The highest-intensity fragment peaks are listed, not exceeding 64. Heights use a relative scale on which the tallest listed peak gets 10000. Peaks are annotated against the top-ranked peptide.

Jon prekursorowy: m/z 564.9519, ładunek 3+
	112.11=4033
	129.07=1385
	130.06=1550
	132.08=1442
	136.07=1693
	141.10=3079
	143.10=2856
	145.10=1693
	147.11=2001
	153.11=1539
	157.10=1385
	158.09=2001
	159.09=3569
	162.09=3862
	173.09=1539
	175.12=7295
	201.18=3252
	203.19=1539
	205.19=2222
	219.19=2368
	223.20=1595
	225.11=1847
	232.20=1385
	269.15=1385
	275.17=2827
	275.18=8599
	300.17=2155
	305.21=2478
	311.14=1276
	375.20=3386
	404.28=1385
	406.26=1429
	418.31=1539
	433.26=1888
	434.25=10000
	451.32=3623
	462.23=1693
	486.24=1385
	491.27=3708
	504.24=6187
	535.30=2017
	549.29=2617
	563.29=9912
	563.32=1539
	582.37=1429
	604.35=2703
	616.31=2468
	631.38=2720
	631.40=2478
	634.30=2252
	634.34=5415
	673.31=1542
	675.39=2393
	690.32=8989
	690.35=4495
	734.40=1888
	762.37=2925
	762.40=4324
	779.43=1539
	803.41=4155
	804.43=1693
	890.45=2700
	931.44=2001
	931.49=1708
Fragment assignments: 159.09 [imm(W)], 175.12 [y1], 305.21 [intact tag], 375.20 [y3], 406.26 [a1], 434.25 [b1], 486.24 [y4-H2O], 504.24 [y4], 535.30 [a2], 563.29 [b2], 634.34 [b3], 690.32 [y5], 734.40 [a4], 762.40 [b4], 803.41 [y6], 890.45 [b5]
Possible identities: {"[iTRAQ8plex]-EEAQQLWEAER": 0.99}
Modifications: an iTRAQ 8-plex tag on the N-terminus; Chemical formula: C66[13C]7H113N20[15N]O25; Theoretical neutral mass: 1691.8422 Da; Share of listed intensity explained: 40%; Cleavages seen: 9 of 10; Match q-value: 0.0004; Protein: non-specific protein-tyrosine kinase (PTK2B, A0ABI7YF56); Residues: 791-801; Organism: Felis catus

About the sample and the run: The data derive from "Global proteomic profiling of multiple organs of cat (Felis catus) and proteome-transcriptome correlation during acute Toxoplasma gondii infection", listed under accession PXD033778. Origin (species): Felis catus. Sample conditions: time: 7 days post-infection. Digestion: trypsin. Spectra were acquired on TripleTOF 5600.